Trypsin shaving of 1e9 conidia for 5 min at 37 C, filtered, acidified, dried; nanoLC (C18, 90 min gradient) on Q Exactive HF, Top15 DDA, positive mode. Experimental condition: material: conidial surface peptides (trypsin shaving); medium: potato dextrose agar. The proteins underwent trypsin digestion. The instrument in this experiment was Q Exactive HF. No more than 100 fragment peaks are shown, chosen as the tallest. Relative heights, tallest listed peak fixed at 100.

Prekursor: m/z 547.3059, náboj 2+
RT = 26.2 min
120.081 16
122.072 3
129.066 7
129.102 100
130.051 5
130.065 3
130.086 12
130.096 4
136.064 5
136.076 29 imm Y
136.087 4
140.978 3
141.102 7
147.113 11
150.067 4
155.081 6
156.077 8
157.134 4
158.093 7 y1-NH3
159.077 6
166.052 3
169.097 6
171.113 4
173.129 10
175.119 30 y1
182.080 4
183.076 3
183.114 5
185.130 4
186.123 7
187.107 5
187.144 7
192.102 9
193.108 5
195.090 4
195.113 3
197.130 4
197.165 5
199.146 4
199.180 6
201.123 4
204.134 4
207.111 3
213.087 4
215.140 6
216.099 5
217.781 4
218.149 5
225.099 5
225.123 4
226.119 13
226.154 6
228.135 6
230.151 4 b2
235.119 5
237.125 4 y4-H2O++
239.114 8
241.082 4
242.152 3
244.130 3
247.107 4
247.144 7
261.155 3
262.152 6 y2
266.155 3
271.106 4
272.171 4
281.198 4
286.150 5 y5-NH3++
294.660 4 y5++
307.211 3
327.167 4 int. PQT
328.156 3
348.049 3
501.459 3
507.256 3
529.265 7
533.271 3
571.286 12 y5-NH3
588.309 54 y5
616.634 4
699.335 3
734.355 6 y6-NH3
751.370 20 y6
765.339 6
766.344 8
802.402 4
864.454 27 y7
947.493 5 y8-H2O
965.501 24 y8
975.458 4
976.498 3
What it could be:
#1 KTLYPQTSR (98%)
Share of listed intensity explained: 33%; Backbone bonds with an ion: 6 of 8; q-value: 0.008; Residues the ladder does not order: P5-T7